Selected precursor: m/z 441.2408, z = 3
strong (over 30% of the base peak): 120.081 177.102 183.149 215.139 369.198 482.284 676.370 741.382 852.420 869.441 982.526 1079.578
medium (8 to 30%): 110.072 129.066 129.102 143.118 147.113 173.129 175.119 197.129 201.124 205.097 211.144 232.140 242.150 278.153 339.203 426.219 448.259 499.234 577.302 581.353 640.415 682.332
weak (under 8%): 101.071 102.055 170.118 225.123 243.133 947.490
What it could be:
  EIPLQC(cam)VLHGR 0.99
Modifications: carbamidomethylation on C6
Calculated monoisotopic mass: 1320.6972 Da
Intensity explained: 66%
Source protein: Uncharacterized protein (Tb07.27M11.720, Q57WQ8)
Residues: 1354-1364
Protein's organism: Trypanosoma brucei
Observed mass: 1320.701 Da
Residues the ladder does not order: E1-I2
Ions assigned:
imm(Q) 101.071
a1 102.055
imm(H) 110.072
y1 175.119
internal-IP-CO 183.149
internal-IP 211.144
a2 215.139
b2-H2O 225.123
y2 232.140
internal-LQ 242.150
b2 243.133
internal-PLQ 339.203
y3 369.198
y4 482.284
internal-PLQC(cam) 499.234
y5 581.353
y6 741.382
y7-NH3 852.420
y7 869.441
y8 982.526
y9 1079.578

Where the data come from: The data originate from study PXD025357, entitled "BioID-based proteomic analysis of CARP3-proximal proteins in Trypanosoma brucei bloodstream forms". Source organism: Trypanosoma brucei. Experimental condition: material: cells; time: bloodstream form. Proteins were proteolysed with trypsin. Run on Q Exactive. The software merged each recognised isotope cluster into one peak at charge 1.